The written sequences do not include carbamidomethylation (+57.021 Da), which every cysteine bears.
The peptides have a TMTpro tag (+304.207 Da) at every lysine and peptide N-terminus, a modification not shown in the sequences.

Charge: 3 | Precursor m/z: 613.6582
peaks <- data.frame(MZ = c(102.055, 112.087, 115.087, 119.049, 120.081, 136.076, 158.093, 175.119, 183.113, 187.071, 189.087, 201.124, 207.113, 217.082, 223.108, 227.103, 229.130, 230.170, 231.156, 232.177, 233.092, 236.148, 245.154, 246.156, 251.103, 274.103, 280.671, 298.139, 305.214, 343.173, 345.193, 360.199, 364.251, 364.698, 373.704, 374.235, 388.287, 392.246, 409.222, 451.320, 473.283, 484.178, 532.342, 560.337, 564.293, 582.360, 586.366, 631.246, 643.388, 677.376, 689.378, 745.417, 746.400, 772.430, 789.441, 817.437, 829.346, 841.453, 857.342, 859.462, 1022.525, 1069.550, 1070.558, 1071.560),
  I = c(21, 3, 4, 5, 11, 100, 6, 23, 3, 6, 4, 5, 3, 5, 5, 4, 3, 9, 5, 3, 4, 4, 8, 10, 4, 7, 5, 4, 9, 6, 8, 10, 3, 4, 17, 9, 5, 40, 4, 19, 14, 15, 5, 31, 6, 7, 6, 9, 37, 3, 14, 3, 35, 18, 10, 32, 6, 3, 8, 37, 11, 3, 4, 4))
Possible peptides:
- SPAEGAYSEGLLNAR (confidence 0.99)
Molecular formula: C73[13C]7H128N20[15N]2O27
Mass error: +1.8 ppm
Residues the ladder does not order: P2-A3
Fragment annotation: 102.055 -> E immonium; 112.087 -> R-NH3 immonium; 136.076 -> Y immonium; 158.093 -> y1-NH3; 175.119 -> y1; 187.071 -> int. EG; 189.087 -> int. SE-CO; 217.082 -> int. SE; 223.108 -> int. YS-CO; 229.130 -> y2-NH3; 233.092 -> int. YS-H2O; 246.156 -> y2; 251.103 -> int. YS; 274.103 -> int. SEG; 298.139 -> int. PAE; 305.214 -> intact tag; 343.173 -> y3-NH3; 360.199 -> y3; 364.251 -> a1; 392.246 -> b1; 473.283 -> y4; 532.342 -> a3; 560.337 -> b3; 586.366 -> y5; 643.388 -> y6; 689.378 -> b4; 746.400 -> b5; 772.430 -> y7; 789.441 -> a6; 817.437 -> b6; 841.453 -> y8-H2O; 859.462 -> y8; 1022.525 -> y9

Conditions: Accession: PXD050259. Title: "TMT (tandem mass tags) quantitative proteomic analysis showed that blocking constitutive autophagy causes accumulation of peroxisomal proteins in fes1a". Material from Arabidopsis thaliana was analysed. The sample was digested using trypsin. Spectra from Q Exactive HF, fragmentation method HCD.